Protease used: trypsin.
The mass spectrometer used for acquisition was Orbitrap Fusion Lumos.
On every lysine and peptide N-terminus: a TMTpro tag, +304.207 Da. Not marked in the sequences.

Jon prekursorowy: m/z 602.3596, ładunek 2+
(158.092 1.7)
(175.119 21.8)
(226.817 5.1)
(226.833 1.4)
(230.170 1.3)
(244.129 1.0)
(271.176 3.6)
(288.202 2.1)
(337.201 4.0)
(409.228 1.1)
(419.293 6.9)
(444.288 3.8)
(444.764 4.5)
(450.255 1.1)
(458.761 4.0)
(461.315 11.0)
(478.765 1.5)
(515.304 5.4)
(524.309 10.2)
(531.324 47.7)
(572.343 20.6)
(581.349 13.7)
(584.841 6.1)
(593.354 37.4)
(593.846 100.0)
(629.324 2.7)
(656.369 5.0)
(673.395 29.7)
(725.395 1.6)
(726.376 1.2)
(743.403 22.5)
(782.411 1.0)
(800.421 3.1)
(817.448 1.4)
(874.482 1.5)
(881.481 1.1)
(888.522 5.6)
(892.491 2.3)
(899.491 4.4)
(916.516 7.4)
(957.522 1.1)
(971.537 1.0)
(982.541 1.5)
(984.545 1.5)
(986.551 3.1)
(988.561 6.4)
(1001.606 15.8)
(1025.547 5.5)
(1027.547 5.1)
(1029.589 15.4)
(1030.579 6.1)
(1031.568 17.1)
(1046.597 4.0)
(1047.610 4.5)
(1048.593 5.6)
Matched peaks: 593.846 = parent-17^2+ | 531.324 = y5 | 593.354 = parent-18^2+ | 673.395 = b3 | 743.403 = y7 | 175.119 = y1 | 461.315 = b1 | 916.516 = b6 | 888.522 = a6 | 515.304 = b7^2+ | 656.369 = b3-17 | 899.491 = b6-17 | 458.761 = b6^2+ | 271.176 = y2-17 | 800.421 = b5-17 | 629.324 = y6-17 | 288.202 = y2 | 158.092 = y1-17 | 725.395 = y7-18 | 817.448 = b5 | 726.376 = y7-17 | 409.228 = b5^2+ | 244.129 = int. GSV
Interpretation: RPDGSVIR
Confidence: 98%
Modified residues: only the fixed ones
Calculated monoisotopic mass: 1202.7056 Da
Precursor mass error: -0.8 ppm
Bonds covered: 5 of 7
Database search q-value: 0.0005
Measured neutral mass: 1202.705 Da